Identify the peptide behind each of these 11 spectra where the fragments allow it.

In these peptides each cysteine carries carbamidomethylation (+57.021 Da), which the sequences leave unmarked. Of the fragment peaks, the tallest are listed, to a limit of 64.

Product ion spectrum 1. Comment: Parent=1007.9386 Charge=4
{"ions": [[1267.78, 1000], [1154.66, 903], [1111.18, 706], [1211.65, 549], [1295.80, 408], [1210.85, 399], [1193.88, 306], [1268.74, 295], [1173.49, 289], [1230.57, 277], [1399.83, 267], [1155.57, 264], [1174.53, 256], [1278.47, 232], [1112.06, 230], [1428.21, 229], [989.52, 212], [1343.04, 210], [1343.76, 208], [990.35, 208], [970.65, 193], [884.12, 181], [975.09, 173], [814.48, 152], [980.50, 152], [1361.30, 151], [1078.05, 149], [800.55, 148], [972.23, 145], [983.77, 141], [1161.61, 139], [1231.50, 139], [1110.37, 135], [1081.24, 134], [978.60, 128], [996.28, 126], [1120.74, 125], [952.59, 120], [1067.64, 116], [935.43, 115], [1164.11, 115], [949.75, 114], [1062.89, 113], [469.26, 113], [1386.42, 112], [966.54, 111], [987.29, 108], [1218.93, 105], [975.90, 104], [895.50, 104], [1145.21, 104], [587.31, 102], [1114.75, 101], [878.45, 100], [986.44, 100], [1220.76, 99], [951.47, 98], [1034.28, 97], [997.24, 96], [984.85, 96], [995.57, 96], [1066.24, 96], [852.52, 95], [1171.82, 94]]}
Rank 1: EYMETQM[Oxidation]GPDYYYGRPYPQPAMIGPYVYDMETR at M+1 (40%); EYM[Oxidation]ETQMGPDYYYGRPYPQPAMIGPYVYDMETR at M+1 (35%); EYMETQMGPDYYYGRPYPQPAM[Oxidation]IGPYVYDMETR at M+1 (10%)
These differ only in where the modification sits.
Peak identities (best match): 814.48 y(6); 1173.49 y(9); 1230.57 y(10); 1343.76 y(11); 986.44 b(8); 1081.24 b(17)^2; 1193.88 b(19)^2; 1343.04 b(22)^2; 1399.83 b(23)^2; 1428.21 b(24)^2; 895.50 y(7)-H2O; 1174.53 y(9) isotope; 1231.50 y(10) isotope

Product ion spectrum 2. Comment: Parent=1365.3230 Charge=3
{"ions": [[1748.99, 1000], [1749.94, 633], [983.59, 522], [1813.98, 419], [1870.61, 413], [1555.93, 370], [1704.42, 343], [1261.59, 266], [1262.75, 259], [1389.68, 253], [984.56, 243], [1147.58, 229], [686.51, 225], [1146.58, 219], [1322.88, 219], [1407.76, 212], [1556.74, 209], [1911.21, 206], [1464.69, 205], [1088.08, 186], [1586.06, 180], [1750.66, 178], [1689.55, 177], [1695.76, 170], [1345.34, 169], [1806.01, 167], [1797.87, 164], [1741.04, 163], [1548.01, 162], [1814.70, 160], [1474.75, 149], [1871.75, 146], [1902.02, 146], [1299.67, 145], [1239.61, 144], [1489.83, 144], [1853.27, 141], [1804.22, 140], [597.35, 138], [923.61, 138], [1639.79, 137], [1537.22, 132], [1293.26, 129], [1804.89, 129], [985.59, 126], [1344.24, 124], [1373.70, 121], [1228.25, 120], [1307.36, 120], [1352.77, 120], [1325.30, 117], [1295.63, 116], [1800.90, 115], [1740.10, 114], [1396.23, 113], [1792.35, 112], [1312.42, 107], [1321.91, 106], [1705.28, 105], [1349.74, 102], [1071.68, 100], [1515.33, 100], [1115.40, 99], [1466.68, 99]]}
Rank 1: LAGILEPNDGTCHLNGEGYYTEAEVQ[Deamidated]DYPSIGQIIQK (40%); LAGILEPNDGTCHLN[Deamidated]GEGYYTEAEVQDYPSIGQIIQK (20%); LAGILEPNDGTCHLNGEGYYTEAEVQDYPSIGQIIQK at M+1 (15%); something else (25%)
Peak identities (best match): 686.51 y(6); 983.59 y(9); 1146.58 y(10); 1261.59 y(11); 1489.83 y(13); 1586.06 y(28)^2; 1748.99 y(31)^2; 1813.98 y(32)^2; 1870.61 y(33)^2; 597.35 b(6); 923.61 b(9); 1088.08 b(20)^2; 1352.77 b(25)^2; 1474.75 b(27)^2; 1555.93 b(28)^2; 1704.42 b(31)^2; 1373.70 y(12)-NH3; 1800.90 y(16)-H2O; 1349.74 y(24)-H2O^2; 1695.76 b(31)-H2O^2; 984.56 y(9) isotope; 1262.75 y(11) isotope

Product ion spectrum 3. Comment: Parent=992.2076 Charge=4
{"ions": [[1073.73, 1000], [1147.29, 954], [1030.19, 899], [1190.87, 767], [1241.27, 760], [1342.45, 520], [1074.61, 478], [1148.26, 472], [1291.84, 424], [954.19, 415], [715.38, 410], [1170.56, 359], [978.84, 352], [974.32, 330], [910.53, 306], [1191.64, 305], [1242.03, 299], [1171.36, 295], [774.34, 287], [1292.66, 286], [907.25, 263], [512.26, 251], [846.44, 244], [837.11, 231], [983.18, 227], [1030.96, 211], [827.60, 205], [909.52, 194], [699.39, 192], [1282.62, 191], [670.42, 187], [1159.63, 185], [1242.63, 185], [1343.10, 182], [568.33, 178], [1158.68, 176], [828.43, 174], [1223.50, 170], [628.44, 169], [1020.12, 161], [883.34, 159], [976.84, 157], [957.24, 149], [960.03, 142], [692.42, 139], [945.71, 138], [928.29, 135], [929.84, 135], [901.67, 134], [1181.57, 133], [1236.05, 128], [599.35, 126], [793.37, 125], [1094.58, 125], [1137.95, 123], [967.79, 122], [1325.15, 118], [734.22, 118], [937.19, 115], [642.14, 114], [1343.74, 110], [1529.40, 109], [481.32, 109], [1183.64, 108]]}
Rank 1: VDKIPEQDEEVTTTSFSGETVEADRYEPDYTSQAK at M+1 (35%); something else (65%)
Peak identities: 909.52 y(8); 937.19 y(16)^2; 1030.19 y(18)^2; 1073.73 y(19)^2; 1190.87 y(21)^2; 1241.27 y(22)^2; 1291.84 y(23)^2; 1342.45 y(24)^2; 1170.56 y(31)^3; 1183.64 b(10); 1282.62 b(11); 642.14 b(11)^2; 692.42 b(12)^2; 910.53 b(16)^2; 954.19 b(17)^2; 793.37 b(7)-NH3 or b(14)^2; 837.11 b(15)^2 or y(14)^2; 1147.29 y(20)^2 or b(21)^2

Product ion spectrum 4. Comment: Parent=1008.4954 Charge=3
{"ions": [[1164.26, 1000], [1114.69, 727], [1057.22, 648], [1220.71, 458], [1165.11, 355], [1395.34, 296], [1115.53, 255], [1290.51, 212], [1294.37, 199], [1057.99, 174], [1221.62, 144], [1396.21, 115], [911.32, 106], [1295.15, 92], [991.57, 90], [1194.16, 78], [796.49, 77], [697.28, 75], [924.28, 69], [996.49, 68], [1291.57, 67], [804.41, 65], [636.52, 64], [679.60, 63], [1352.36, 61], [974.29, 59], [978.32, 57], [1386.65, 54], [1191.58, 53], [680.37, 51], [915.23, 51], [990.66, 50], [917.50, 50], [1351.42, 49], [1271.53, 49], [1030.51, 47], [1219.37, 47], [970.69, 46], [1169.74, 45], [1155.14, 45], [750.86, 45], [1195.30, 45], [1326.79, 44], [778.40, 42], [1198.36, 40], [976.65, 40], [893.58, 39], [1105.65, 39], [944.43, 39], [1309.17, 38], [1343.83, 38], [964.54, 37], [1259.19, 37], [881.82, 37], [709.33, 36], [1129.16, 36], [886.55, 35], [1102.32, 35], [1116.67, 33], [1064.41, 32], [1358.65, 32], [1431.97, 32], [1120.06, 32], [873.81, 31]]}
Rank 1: YASDFIVDPWGLETASPN[Deamidated]DVQLQSNKK (45%); YASDFIVDPWGLETASPNDVQLQSN[Deamidated]KK (15%); YASDFIVDPWGLETASPNDVQ[Deamidated]LQSNKK (10%); YASDFIVDPWGLETASPNDVQLQ[Deamidated]SNKK (10%); something else (20%)
These differ only in where the modification sits.
Peak identities (best match): 944.43 y(8); 1271.53 y(11); 1358.65 y(12); 1057.22 y(19)^2; 1114.69 y(20)^2; 1164.26 y(21)^2; 1220.71 y(22)^2; 1294.37 y(23)^2; 1395.34 y(25)^2; 697.28 b(6); 911.32 b(8)

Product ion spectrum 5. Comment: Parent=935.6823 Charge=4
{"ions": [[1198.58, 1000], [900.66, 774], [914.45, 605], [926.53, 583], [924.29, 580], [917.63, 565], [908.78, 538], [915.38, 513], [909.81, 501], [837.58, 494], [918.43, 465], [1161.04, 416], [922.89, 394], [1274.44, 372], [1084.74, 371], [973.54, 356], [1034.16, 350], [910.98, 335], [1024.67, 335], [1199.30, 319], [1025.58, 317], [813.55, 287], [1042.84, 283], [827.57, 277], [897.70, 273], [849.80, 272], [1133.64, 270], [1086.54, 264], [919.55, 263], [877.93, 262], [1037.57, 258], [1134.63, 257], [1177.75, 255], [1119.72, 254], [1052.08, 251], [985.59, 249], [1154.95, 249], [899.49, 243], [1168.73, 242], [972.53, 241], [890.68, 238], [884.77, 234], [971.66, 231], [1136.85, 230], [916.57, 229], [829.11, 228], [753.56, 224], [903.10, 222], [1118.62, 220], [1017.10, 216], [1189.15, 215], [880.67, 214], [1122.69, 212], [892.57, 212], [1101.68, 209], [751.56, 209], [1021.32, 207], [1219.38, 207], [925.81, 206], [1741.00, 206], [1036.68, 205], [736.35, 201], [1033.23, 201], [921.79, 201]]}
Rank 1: GDLGTSYHGWQAIDATPQ[Deamidated]ELSGGTYCCGPASVAAIK (35%); GDLGTSYHGWQAIDATPQELSGGTYCCGPASVAAIK at M+1 (35%); GDLGTSYHGWQ[Deamidated]AIDATPQELSGGTYCCGPASVAAIK (10%); something else (20%)
Peak identities (best match): 813.55 y(9); 973.54 y(10); 1133.64 y(11); 985.59 y(19)^2; 1034.16 y(20)^2; 1084.74 y(21)^2; 1177.75 y(23)^2; 751.56 b(14)^2; 837.58 b(16)^2; 1741.00 b(34)^2

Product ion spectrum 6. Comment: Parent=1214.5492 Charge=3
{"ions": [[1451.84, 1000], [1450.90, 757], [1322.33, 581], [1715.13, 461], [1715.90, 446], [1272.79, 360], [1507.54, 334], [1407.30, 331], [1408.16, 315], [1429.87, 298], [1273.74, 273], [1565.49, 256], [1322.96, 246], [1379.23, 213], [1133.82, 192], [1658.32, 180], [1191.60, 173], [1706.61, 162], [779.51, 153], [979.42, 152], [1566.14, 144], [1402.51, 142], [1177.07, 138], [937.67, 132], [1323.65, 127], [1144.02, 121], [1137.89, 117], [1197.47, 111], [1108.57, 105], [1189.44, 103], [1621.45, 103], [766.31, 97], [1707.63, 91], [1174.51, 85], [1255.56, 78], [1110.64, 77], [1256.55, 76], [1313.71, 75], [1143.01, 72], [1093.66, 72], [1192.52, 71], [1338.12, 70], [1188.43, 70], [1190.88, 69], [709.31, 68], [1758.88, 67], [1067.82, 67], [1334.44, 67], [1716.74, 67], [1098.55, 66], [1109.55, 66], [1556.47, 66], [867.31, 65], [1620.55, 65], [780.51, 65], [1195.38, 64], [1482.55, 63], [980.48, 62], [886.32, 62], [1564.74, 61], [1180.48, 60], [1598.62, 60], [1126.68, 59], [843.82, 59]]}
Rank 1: NVN[Deamidated]GQDISGIVYDNYDDVEKFFESINFNCPK (40%); NVNGQDISGIVYDN[Deamidated]YDDVEKFFESINFNCPK (25%); something else (35%)
These differ only in where the modification sits.
Peak identities (best match): 779.51 y(6); 979.42 y(8); 1108.57 y(9); 1255.56 y(10); 1402.51 y(11); 1758.88 y(14); 937.67 y(15)^2; 1133.82 y(18)^2; 1190.88 y(19)^2; 1272.79 y(20)^2; 1322.33 y(21)^2; 1407.30 y(23)^2; 1450.90 y(24)^2; 1507.54 y(25)^2; 1564.74 y(26)^2; 1715.13 y(29)^2; 886.32 b(9); 1098.55 b(11); 1322.96 b(23)-H2O^2; 780.51 y(6) isotope; 980.48 y(8) isotope; 1109.55 y(9) isotope; 1256.55 y(10) isotope

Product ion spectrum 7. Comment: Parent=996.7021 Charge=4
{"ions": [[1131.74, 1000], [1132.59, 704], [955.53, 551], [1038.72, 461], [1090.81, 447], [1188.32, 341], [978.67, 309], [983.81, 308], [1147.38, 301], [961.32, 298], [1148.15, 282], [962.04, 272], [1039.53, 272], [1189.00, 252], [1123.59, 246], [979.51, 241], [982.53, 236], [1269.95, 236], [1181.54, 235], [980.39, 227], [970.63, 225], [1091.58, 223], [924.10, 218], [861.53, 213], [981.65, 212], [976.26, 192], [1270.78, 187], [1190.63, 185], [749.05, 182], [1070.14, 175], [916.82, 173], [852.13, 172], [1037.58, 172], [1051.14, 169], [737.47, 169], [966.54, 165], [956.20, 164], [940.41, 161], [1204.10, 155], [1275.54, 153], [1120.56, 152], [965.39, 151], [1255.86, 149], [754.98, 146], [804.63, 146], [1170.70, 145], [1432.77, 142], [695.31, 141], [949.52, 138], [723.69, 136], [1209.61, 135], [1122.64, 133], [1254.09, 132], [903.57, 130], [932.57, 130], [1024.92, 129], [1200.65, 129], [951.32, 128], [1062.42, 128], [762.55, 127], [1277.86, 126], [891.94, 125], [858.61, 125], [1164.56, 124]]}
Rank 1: FQYSEYGGSTPDLYIWNDMNEPSVFN[Deamidated]GPEITFHK (70%); something else (30%)
Peak identities: 1190.63 y(10); 1038.72 y(18)^2; 1131.74 y(19)^2; 1188.32 y(20)^2; 1432.77 y(24)^2; 955.53 y(24)^3; 1120.56 b(10)

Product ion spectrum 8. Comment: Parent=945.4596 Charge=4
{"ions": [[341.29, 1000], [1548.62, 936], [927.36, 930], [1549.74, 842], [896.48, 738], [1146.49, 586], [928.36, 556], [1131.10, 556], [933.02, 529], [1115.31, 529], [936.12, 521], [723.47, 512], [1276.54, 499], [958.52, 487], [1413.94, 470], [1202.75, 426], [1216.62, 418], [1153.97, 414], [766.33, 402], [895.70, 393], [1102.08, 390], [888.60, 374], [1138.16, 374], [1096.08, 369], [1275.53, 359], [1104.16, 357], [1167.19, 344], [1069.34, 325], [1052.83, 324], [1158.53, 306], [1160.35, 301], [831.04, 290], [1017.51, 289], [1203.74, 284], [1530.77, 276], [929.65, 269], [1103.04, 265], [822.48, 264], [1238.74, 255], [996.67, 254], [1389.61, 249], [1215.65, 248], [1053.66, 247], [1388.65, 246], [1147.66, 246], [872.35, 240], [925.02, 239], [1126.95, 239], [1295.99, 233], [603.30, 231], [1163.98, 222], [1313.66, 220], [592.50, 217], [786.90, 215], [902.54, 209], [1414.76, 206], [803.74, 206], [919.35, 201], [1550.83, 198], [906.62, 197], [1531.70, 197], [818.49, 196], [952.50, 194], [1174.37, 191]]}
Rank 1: TAQSSVIDRPPPPVPGTDEFDISQQYWYQSVNR at M+1 (90%)
Intensity explained: 25%; Bonds covered: 12 of 32
Peak identities: 603.30 y(5); 766.33 y(6); 952.50 y(7); 1115.31 y(8); 1167.19 y(19)^2; 1216.62 y(20)^2; 1313.66 y(22)^2; 1102.08 y(28)^3; 1131.10 y(29)^3; 1202.75 y(31)^3; 958.52 b(9); 723.47 b(14)^2; 1104.16 b(21)^2; 1413.94 b(26)^2; 1160.35 b(22)^2 or y(30)^3

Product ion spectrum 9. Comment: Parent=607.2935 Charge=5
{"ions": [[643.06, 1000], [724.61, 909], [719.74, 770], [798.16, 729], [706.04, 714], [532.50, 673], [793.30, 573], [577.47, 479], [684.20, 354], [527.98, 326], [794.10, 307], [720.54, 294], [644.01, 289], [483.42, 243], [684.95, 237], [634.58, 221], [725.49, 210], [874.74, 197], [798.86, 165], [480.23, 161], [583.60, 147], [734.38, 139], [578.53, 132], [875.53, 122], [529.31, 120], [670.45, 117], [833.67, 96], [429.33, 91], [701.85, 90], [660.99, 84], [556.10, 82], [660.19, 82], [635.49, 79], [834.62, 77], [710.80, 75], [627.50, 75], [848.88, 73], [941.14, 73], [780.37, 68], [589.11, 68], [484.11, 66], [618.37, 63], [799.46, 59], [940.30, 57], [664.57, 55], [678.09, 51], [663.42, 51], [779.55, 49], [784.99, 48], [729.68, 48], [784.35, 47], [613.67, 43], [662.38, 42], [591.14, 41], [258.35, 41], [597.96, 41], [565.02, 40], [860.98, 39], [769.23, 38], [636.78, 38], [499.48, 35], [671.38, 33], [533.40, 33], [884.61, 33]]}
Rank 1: VLN[Deamidated]GEYDHIPEVAFYMVGHIEEVDQK (80%); something else (20%)
Peak identities: 618.37 y(5); 527.98 y(9)^2; 577.47 y(10)^2; 643.06 y(11)^2; 724.61 y(12)^2; 798.16 y(13)^2; 532.50 y(13)^3; 833.67 y(14)^2; 556.10 y(14)^3; 684.20 b(12)^2; 719.74 b(13)^2; 793.30 b(14)^2; 660.19 b(6)-NH3; 874.74 b(15)^2 or y(15)-NH3^2

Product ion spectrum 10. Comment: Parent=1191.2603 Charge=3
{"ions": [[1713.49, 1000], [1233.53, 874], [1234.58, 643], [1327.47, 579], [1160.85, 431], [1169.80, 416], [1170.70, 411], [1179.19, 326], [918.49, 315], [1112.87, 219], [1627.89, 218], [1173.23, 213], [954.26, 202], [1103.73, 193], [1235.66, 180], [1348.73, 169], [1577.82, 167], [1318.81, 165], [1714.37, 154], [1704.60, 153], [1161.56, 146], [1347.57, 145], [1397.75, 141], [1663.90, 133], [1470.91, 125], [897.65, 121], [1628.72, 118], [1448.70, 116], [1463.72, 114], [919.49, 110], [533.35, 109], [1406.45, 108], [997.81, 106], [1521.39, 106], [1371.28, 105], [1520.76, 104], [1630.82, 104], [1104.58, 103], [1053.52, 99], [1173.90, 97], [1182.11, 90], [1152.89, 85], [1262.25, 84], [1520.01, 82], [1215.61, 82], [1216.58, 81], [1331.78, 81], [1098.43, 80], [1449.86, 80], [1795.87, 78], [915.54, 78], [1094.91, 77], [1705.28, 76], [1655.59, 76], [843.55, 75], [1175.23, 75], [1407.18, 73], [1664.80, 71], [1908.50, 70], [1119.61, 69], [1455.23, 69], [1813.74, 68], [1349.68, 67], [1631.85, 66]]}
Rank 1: DVFQ[Deamidated]AAGVPVKFEEIYLSETNPSMSANLDTAVK (20%); DVFQAAGVPVKFEEIYLSETN[Deamidated]PSMSANLDTAVK (20%); DVFQAAGVPVKFEEIYLSETNPSMSANLDTAVK at M+1 (5%); something else (55%)
Peak identities (best match): 533.35 y(5); 918.49 y(9); 1233.53 y(12); 1347.57 y(13); 1448.70 y(14); 1152.89 y(32)^3; 954.26 b(17)^2; 997.81 b(18)^2; 1112.87 b(20)^2; 1169.80 b(21)^2; 1262.25 b(23)^2; 1327.47 b(24)^2; 1371.28 b(25)^2; 1406.45 b(26)^2; 1463.72 b(27)^2; 1520.01 b(28)^2; 1663.90 b(31)^2; 1713.49 b(32)^2; 1119.61 y(11)-NH3; 1215.61 y(12)-H2O; 1053.52 b(19)-H2O^2; 1318.81 b(24)-H2O^2; 1397.75 b(26)-H2O^2; 1161.56 b(21)-NH3^2 or b(21)-H2O^2; 1577.82 y(15) or b(29)^2; 919.49 y(9) isotope; 1234.58 y(12) isotope; 1449.86 y(14) isotope

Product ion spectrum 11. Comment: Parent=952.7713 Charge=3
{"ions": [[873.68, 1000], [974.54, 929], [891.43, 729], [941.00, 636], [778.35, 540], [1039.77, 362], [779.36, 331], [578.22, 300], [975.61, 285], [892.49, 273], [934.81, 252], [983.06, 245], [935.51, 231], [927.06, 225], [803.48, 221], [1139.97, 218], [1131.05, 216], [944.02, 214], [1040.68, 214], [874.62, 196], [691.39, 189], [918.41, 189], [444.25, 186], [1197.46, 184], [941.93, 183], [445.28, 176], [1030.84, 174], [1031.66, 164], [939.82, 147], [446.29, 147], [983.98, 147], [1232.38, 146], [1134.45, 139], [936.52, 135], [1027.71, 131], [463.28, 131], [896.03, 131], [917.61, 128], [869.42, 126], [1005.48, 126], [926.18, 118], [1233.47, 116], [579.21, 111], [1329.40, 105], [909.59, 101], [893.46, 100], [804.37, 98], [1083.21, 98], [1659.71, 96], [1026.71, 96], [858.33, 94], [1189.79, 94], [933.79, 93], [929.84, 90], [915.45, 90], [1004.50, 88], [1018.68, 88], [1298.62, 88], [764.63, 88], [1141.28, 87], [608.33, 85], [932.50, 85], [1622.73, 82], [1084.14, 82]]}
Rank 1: QASFRPTSVCVDCDNNILSLDSNSR at M+1 (45%); QASFRPTSVCVDCDNN[Deamidated]ILSLDSNSR (30%); QASFRPTSVCVDCDN[Deamidated]NILSLDSNSR (10%); something else (15%)
Peak identities (best match): 463.28 y(4); 578.22 y(5); 691.39 y(6); 778.35 y(7); 891.43 y(8); 1004.50 y(9); 1622.73 y(14); 941.00 y(16)^2; 974.54 b(9); 1134.45 b(10); 869.42 b(15)^2; 983.06 b(17)^2; 1039.77 b(18)^2; 1083.21 b(19)^2; 1139.97 b(20)^2; 932.50 y(16)-H2O^2; 917.61 b(16)-H2O^2; 579.21 y(5) isotope; 779.36 y(7) isotope; 892.49 y(8) isotope; 975.61 b(9) isotope

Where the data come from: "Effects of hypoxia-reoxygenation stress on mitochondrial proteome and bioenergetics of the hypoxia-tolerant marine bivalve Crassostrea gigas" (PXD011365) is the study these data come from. The origin of the sample is Magallana gigas. The peptides come from proteins digested with trypsin. Fragment tolerance: 0.5 m/z.